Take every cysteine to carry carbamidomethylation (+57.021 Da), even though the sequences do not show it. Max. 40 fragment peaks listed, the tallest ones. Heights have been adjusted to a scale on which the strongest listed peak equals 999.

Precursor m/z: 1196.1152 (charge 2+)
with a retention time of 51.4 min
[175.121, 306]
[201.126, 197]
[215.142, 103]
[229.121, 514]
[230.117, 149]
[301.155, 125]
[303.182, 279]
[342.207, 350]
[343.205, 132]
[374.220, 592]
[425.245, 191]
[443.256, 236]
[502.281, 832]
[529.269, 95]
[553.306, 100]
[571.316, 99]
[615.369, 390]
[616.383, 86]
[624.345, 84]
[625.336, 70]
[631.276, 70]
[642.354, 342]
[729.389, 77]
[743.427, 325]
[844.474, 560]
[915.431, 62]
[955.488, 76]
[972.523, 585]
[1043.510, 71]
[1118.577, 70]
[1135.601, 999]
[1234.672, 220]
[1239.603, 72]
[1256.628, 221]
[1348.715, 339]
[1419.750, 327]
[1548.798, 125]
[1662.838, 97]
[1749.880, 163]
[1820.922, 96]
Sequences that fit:
1) DIITQASNEANVYQTQIQAQR (confident)
PTMs: none
Calculated monoisotopic mass: 2390.1826 Da
Error: +13.9 ppm
Bonds covered: 18 of 20
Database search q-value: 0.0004
Observed mass: 2390.216 Da
Labelled peaks:
175.121 y1
201.126 a2
215.142 int(IT)
229.121 b2
230.117 int(TQ)
301.155 int(TQA)
303.182 y2
342.207 b3
343.205 int(ITQ)
374.220 y3
425.245 b4-H2O
443.256 b4
502.281 y4
553.306 b5-H2O
571.316 b5
615.369 y5
624.345 b6-H2O
642.354 b6
729.389 b7
743.427 y6
844.474 y7
1043.510 b10
1118.577 y9-NH3
1135.601 y9
1234.672 y10
1239.603 b12-NH3
1256.628 b12
1348.715 y11
1419.750 y12
1548.798 y13
1662.838 y14
1749.880 y15
1820.922 y16

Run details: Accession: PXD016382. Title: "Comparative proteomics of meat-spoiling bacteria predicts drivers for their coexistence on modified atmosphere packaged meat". The sample: material: bacterial cells; medium: meat simulation medium; time: exponential growth phase. Digestion was done with trypsin. Setup: Q Exactive HF-X, HCD.